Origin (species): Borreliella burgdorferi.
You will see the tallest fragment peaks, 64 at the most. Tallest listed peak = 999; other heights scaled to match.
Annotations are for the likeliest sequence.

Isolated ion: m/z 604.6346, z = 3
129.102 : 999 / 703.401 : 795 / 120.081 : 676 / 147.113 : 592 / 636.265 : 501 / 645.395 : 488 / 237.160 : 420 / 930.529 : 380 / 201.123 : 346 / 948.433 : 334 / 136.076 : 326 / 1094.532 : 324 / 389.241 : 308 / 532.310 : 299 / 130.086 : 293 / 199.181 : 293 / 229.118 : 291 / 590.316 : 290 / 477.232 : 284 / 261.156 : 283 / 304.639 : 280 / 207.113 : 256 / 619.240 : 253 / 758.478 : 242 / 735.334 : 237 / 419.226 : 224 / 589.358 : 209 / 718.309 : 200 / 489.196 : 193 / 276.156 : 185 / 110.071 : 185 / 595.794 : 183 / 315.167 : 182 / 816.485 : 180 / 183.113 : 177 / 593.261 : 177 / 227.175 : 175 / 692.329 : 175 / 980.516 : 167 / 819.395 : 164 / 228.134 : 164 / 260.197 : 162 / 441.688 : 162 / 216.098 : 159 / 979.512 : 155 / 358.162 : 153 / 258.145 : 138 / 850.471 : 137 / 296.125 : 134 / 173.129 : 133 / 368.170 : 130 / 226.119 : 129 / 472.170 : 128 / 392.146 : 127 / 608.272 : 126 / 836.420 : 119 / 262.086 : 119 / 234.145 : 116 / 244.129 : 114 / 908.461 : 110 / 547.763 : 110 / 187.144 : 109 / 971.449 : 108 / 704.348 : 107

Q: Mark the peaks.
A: {"147.113": "y1 +K", "276.156": "y2 +E", "389.241": "y3 +L", "589.358": "y5 +SI", "703.401": "y6 +N", "816.485": "y7 +L", "930.529": "y8 +N", "489.196": "b4", "636.265": "b5 +F", "735.334": "b6 +V", "368.170": "b6(2+)", "441.688": "b7(2+) +M(ox)", "129.102": "y1-18", "130.086": "y1-17", "258.145": "y2-18", "472.170": "b4-17", "619.240": "b5-17", "718.309": "b6-17", "315.167": "LNS internal", "110.071": "immonium H", "120.081": "immonium F"}

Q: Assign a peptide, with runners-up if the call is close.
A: (ac)-HHN(deam)GFVM(ox)NLNSILEK
Confidence in the match: high
Runners-up: n/a